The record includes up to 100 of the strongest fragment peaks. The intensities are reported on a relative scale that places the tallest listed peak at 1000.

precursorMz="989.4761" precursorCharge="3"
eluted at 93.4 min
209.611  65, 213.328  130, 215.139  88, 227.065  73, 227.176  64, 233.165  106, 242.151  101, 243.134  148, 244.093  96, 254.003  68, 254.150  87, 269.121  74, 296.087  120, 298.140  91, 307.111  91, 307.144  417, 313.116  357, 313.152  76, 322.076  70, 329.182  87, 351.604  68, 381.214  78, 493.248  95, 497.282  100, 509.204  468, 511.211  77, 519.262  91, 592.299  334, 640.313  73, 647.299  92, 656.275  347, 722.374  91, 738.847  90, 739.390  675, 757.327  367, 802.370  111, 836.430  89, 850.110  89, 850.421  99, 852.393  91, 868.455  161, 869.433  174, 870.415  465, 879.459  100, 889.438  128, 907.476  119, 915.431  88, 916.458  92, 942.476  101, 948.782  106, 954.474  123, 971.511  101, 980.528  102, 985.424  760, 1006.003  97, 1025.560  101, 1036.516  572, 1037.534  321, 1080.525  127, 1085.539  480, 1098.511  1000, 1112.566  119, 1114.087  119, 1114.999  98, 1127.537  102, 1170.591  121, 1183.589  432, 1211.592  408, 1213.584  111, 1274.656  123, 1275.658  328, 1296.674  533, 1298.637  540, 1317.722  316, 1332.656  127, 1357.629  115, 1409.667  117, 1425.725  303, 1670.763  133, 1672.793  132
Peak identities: 307.144 (y2), 509.204 (y4), 656.275 (y5), 757.327 (y6), 870.415 (y7), 985.424 (y8), 1098.511 (y9), 1211.592 (y10), 1298.637 (y11), 1670.763 (y14), 497.282 (b4), 739.390 (b6), 836.430 (b7), 907.476 (b8), 1036.516 (b9), 1183.589 (b10), 592.299 (b10++), 1296.674 (b11), 1425.725 (b12), 852.393 (y7-H2O), 1409.667 (y12-NH3), 722.374 (b6-NH3), 215.139 (LT internal), 227.176 (IL internal), 243.134 (IE internal), 244.093 (DQ internal), 298.140 (PAE internal), 329.182 (QSI internal)
Peptide: VFHINQPAEFIEDQSILN(+0.98)LTFSDC(+57.02)K (prob. 99%)
Mods: deamidation on N18 and carbamidomethylation on C24
Molecular formula: C133H200N32O43S
Monoisotopic mass: 2965.4168 Da
Error: -3.5 ppm
Bond coverage: 17 of 24
Protein: Cadherin-13 (CDH13, P55290)
Observed mass: 2965.406 Da

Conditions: The biological material was derived from Homo sapiens. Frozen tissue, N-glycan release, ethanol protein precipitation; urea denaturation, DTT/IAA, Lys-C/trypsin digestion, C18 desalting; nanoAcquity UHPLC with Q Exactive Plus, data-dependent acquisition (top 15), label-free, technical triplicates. Digest: trypsin. Frag. method: HCD.